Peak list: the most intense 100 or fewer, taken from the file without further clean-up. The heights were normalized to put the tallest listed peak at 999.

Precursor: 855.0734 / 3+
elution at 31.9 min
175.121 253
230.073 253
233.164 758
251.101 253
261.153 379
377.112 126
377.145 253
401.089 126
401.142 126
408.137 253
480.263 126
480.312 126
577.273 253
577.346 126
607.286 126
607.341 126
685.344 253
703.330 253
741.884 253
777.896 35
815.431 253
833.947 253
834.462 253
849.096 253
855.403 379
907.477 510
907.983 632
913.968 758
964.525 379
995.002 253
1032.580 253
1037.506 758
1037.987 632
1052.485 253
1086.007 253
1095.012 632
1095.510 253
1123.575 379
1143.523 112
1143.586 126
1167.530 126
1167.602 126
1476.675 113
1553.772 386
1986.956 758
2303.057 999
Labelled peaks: y1 = 175.121, a2 = 233.164, internal-FND = 377.145, b5 = 577.273, y11 2+ = 685.344, y12 2+ = 741.884, y14 2+ = 833.947, y15 2+ = 913.968, y17 2+ = 1037.506, y18-H2O 2+ = 1086.007, y18 2+ = 1095.012, y18 2+ M+1 = 1095.510, y19-NH3 2+ = 1143.523, y16 = 1986.956, y19 = 2303.057
Call: LFNDSC[+57.0215]C[+57.0215]IALTSFISPYRQDR
Assignment confidence: 0.90
Not ruled out: none
PTMs: carbamidomethylation on C6 and carbamidomethylation on C7 | Mass error: -0.5 ppm | Explained intensity: 47% | Cleavages seen: 9 of 20 | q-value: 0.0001 | Observed mass: 2562.198 Da

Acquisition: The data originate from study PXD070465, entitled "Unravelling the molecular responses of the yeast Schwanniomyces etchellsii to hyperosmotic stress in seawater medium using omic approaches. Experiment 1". Sample conditions: organism: Schwanniomyces etchellsii; strain: CECT 11406; material: yeast cells. Digestion enzyme: trypsin. The measurements were made on TripleTOF 6600+.